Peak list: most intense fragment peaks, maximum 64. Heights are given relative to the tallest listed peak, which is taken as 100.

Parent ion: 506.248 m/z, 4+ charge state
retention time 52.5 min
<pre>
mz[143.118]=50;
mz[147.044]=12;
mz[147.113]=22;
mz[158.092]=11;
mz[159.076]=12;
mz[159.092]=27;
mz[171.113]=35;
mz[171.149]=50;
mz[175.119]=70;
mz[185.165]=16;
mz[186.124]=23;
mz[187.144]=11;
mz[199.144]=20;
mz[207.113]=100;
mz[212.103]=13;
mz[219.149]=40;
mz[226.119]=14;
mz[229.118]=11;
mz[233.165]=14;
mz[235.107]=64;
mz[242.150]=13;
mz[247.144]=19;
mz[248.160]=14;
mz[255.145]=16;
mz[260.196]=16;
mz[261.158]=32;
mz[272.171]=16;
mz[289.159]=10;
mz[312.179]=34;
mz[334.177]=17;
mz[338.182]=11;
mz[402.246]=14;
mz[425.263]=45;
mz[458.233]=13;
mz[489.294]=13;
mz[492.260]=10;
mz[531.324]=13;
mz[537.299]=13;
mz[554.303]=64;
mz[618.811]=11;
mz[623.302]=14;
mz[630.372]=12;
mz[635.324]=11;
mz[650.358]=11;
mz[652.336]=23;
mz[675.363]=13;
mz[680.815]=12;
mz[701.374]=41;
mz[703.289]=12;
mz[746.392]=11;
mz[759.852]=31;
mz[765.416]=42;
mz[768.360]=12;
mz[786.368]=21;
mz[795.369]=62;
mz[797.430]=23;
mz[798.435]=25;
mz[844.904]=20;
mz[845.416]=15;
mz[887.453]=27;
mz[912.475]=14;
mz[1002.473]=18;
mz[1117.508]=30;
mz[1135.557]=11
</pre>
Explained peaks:
m/z 143.12: AV-CO internal
m/z 158.09: y1-NH3
m/z 159.08: GT internal
m/z 159.09: imm. W
m/z 171.11: AV internal
m/z 171.15: VV-CO internal
m/z 175.12: y1
m/z 199.14: VV internal
m/z 207.11: a2
m/z 235.11: b2
m/z 312.18: y2
m/z 334.18: b3
m/z 425.26: y3
m/z 554.30: y4
m/z 623.30: y9++
m/z 680.82: y10++
m/z 701.37: y5
m/z 759.85: y12++
m/z 786.37: y13-H2O++
m/z 795.37: y13++
m/z 844.90: y14++
m/z 887.45: y6
m/z 1002.47: y7
m/z 1117.51: y8
Candidate peptides:
  YAVVAGTDKDDWFEIHR, probability 0.99
Elemental formula: C92H132N24O28; Calculated monoisotopic mass: 2020.9643 Da; Explained intensity: 58%; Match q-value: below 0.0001; Order taken from the database: Y1-A2, G6-T7

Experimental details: Origin (species): Maribacter sp. MAR_2009_72. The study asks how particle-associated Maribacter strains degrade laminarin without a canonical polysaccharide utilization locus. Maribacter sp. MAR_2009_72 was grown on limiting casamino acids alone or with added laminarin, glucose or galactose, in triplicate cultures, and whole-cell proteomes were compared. Sample details: strain: MAR_2009_72 (DSM 29384); material: cells; medium: HaHa_100V with 0.3 g/L casamino acids; treatment: galactose; dose: 2 g/L; time: harvest at OD600 0.25. The digestion used trypsin. The instrument in this experiment was Q Exactive HF; ions were fragmented by HCD.